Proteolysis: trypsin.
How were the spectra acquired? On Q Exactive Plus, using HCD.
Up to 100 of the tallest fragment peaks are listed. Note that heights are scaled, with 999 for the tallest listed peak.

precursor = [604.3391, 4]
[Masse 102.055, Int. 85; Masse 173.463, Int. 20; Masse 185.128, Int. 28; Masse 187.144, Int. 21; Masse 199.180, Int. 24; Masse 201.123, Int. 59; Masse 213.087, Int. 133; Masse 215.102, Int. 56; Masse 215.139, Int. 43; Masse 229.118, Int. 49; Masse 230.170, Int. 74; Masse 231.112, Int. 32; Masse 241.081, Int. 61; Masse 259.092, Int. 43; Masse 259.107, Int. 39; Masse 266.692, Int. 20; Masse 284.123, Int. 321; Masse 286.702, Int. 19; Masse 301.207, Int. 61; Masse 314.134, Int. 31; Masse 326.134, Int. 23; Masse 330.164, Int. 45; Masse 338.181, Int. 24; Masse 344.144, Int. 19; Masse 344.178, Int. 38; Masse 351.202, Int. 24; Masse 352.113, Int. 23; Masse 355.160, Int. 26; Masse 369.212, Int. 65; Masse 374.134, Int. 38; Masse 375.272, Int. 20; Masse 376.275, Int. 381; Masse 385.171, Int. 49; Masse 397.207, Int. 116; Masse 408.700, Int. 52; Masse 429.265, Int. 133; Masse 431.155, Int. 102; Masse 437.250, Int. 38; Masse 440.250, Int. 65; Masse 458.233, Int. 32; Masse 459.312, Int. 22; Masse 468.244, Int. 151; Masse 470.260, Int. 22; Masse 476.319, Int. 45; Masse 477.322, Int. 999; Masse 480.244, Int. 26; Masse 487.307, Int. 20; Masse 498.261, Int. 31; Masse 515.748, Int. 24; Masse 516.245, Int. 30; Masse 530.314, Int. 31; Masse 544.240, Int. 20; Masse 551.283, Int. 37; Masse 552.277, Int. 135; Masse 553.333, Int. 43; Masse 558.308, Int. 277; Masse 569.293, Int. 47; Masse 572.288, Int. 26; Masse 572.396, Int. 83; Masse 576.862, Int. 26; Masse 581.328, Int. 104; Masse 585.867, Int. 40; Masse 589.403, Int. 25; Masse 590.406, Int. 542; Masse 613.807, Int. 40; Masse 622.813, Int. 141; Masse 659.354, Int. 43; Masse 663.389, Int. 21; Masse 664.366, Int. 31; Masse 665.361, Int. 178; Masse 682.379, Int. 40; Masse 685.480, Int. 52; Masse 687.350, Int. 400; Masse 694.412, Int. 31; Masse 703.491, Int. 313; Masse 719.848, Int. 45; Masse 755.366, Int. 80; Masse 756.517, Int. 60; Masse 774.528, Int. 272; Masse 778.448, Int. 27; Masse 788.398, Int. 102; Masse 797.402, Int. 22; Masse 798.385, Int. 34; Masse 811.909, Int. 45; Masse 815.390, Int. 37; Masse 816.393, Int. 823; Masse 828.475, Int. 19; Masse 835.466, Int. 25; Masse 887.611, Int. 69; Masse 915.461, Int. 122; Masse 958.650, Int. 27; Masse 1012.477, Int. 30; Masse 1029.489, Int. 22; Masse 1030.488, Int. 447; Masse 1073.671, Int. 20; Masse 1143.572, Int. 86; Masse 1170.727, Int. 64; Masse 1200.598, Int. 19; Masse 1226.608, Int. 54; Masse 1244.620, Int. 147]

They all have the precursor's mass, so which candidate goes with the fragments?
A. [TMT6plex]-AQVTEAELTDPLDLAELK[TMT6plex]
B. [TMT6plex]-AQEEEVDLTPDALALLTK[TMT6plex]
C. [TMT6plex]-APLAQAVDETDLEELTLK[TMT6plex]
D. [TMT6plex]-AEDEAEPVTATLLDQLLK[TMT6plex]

B, peptide [TMT6plex]-AQEEEVDLTPDALALLTK[TMT6plex].

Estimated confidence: 99%
Matched peaks:
477.32 y2
816.39 b5
590.41 y3
1030.49 b7
687.35 b4
376.28 y1
284.12 internal-PDA
703.49 y4
558.31 b3
774.53 y5
468.24 internal-PDALA
1244.62 b9
213.09 internal-PD
429.27 b2
915.46 b6
397.21 internal-PDAL
581.33 internal-PDALAL
788.40 a5
1143.57 b8
102.06 imm E
572.40 y3-H2O
230.17 tag ion
887.61 y6
1170.73 y9
241.08 internal-EE-H2O
301.21 b1
756.52 y5-H2O
201.12 internal-EV-CO
215.10 internal-VD
1226.61 b9-H2O
685.48 y4-H2O
229.12 internal-EV
385.17 internal-TPDA
330.16 internal-DLT
659.35 a4
259.09 internal-EE
215.14 internal-LT
585.87 y9²⁺
798.39 b5-H2O
314.13 internal-TPD
530.31 a3
1012.48 b7-H2O
185.13 internal-AL
958.65 y7
576.86 y9-H2O²⁺
326.13 internal-EVD-H2O
459.31 y2-H2O
187.14 internal-LT-CO
1073.67 y8
286.70 y3-H2O²⁺
344.14 internal-EVD